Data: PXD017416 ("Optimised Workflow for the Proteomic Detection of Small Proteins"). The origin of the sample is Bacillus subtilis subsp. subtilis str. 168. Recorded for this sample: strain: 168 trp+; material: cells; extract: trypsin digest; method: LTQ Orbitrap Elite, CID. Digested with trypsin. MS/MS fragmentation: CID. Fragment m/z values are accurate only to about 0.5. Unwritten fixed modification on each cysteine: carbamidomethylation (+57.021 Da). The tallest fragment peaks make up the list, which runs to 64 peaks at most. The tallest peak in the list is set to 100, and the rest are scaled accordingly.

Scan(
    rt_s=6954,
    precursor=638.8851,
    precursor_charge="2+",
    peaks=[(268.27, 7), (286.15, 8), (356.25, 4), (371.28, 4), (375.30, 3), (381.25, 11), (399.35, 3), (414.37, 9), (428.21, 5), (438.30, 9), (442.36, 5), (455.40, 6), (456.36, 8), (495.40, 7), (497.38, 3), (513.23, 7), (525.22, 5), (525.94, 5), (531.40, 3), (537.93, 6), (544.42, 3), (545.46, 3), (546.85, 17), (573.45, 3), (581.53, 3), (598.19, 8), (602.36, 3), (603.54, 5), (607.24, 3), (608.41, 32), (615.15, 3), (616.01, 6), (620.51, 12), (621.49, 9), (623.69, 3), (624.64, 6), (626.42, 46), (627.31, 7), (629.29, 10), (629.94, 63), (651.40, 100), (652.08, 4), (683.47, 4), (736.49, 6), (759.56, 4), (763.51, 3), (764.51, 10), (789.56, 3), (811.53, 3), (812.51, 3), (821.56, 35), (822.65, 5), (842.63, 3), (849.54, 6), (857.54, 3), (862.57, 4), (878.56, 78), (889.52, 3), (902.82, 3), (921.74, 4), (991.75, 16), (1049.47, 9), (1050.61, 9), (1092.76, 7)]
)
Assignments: 356.25 is y3 | 455.40 is y4 | 651.40 is y6 | 764.51 is y7 | 821.56 is y8 | 878.56 is y9 | 991.75 is y10 | 1092.76 is y11 | 546.85 is y11++ | 286.15 is b3 | 399.35 is b4 | 456.36 is b5 | 626.42 is b7 | 921.74 is b10 | 268.27 is b3-H2O | 381.25 is b4-H2O | 438.30 is b5-H2O | 495.40 is b6-H2O | 608.41 is b7-H2O | 371.28 is a4 | 629.94 is parent-H2O++ | 627.31 is b7 iso1
Best candidate: ALTLGGIPVVSHL
Conf.: very high
Modifications: none
Elemental formula: C59H101N15O16
Calculated mass: 1275.7551 Da
Error: +0.4 ppm
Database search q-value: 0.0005
Source protein: 3-methyl-2-oxobutanoate hydroxymethyltransferase (panB, P52996)
Taxon: Bacillus subtilis